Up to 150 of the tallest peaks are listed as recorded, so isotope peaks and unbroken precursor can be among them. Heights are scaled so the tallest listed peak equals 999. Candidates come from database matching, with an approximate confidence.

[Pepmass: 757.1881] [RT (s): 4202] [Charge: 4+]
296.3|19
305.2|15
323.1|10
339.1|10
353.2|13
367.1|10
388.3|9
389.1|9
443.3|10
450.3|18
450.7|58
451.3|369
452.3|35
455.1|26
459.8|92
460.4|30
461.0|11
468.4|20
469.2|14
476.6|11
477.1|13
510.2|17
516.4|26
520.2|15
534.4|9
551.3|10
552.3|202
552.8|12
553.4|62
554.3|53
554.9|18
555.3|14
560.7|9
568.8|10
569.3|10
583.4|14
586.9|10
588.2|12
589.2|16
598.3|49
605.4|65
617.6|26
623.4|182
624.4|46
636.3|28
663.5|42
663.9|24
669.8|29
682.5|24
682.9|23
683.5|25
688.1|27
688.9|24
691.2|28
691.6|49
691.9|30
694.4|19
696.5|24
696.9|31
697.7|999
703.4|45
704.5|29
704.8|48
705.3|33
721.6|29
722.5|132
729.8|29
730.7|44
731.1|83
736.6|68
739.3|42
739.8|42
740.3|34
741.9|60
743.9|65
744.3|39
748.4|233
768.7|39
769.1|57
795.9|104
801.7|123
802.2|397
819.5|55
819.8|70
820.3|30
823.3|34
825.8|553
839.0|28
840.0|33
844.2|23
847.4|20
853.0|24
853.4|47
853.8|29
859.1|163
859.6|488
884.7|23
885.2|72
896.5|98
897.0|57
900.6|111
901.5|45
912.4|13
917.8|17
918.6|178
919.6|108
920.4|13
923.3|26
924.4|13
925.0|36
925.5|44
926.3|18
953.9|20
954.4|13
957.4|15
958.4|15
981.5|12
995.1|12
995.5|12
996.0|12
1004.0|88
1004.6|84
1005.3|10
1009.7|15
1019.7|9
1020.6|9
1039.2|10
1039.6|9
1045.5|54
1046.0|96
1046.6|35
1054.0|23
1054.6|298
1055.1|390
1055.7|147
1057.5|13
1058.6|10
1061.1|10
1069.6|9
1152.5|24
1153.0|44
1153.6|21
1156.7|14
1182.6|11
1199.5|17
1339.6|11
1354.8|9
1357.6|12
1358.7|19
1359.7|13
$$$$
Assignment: [TMTpro]-K[TMTpro]GDVVGQVDDGLGGTTPVVATK[TMTpro]
Assignment confidence: 99%
PTMs: a TMTpro tag on the N-terminus, a TMTpro tag on K1 and a TMTpro tag on K22 | Explained intensity: 25% | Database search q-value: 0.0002 | Protein: serine-type D-Ala-D-Ala carboxypeptidase (KY5_3489c, A0A291QAI1) | Protein's organism: Streptomyces formicae | Precursor neutral mass: 3024.723 Da | Residues whose order the peaks leave open: K1-G11, G14-T15, P17-V18
Annotation: 451.3 -> y1 | 552.3 -> y2 | 623.4 -> y3 | 722.5 -> y4 | 918.6 -> y6 | 459.8 -> y6^2 | 840.0 -> b11^2 | 896.5 -> b12^2 | 925.0 -> b13^2 | 1004.0 -> b15^2 | 1054.6 -> b16^2 | 605.4 -> y3-H2O | 900.6 -> y6-H2O | 1046.0 -> b16-NH3^2 or b16-H2O^2 | 452.3 -> y1+i | 624.4 -> y3+i | 901.5 -> y6-H2O+i | 919.6 -> y6+i

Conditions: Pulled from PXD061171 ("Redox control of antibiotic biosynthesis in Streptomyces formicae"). Organism(s): Streptomyces formicae. Experimental condition: material: whole-cell biomass; medium: SFM agar; time: 5 days growth. The proteins were cleaved with trypsin. Tandem mass spectra were obtained on Orbitrap Eclipse by means of CID fragmentation. Fragments were measured at unit resolution, so match them within 0.5 m/z.